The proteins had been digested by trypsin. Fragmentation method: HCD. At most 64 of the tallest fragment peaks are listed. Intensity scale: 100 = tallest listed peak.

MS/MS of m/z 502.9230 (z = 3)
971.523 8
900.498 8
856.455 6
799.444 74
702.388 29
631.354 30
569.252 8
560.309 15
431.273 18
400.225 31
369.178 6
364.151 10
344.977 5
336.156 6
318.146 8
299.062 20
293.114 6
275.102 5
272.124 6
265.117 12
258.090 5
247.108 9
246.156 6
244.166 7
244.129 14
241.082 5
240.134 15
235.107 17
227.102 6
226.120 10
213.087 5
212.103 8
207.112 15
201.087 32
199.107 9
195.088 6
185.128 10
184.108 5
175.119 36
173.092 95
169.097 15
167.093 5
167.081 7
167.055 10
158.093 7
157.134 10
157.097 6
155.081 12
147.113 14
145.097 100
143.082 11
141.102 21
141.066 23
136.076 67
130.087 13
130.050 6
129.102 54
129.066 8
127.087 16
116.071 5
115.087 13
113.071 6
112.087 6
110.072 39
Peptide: TAAEYATPAAEK[+57.0215]AR
Confidence in the match: 90%
PTMs: carbamidomethylation on K12
Molecular formula: C64H103N19O23
Calculated monoisotopic mass: 1505.7474 Da
Mass error: -0.2 ppm
Matched intensity: 69%
Peaks accounted for:
* 145.097 = a2+
* 173.092 = b2+
* 799.444 = y7+
* 136.076 = immonium Y
* 175.119 = y1+
* 201.087 = internal AE
* 400.225 = y7++
* 631.354 = y5+
* 702.388 = y6+
* 141.102 = internal PA-CO
* 431.273 = y3+
* 235.107 = internal YA
* 240.134 = internal PAA
* 207.112 = internal YA-CO
* 169.097 = internal PA
* 244.129 = b3+
* 115.087 = internal AA-CO
* 265.117 = internal EY-CO
* 155.081 = b2-H2O+
* 143.082 = internal AA
* 364.151 = internal AEY
* 226.120 = b3-H2O+
* 199.107 = internal TP
* 900.498 = y8+
* 318.146 = internal YAT-H2O
* 971.523 = y9+
* 158.093 = y1-NH3+
* 112.087 = immonium R-NH3
* 246.156 = y2+
* 272.124 = internal AAE
* 336.156 = internal YAT
* 369.178 = internal PAAE
* 293.114 = internal EY
* 275.102 = internal EY-H2O